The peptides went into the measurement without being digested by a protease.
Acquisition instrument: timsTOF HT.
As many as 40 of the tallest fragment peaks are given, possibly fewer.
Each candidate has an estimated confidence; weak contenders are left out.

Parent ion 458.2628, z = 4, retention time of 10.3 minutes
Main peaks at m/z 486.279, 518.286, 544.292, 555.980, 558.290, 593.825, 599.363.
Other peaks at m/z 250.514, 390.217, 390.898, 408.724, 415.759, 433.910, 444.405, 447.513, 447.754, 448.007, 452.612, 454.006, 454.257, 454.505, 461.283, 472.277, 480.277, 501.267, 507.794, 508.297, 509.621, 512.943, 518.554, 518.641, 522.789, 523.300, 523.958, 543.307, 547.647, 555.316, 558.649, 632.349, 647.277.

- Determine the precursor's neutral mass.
  Using (m/z − 1.00728) × 4, the mass is 1829.022 Da.

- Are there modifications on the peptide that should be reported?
  Modifications to report: none.

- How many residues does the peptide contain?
  15 amino acid residues.

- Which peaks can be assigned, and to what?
  y(8)²⁺ 472.277
y(9)²⁺ +A 507.794
y(10)³⁺ +R 390.898
y(11)³⁺ +E 433.910
y(13)³⁺ +NR 523.958
b(6)²⁺ 408.724
b(8)²⁺ +AN 501.267
b(9)²⁺ +N 558.290
y(4)-NH3 486.279
y(5)-NH3 599.363
parent-NH3⁴⁺ 454.006
parent-NH3⁴⁺ isotope 454.257
parent-NH3⁴⁺ 2nd isotope 454.505

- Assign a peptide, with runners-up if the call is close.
  FINRERANNVLARTR
Reliability: 99%

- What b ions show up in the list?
  b6, b8 and b9.

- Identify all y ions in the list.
  y8, y9, y10, y11 and y13.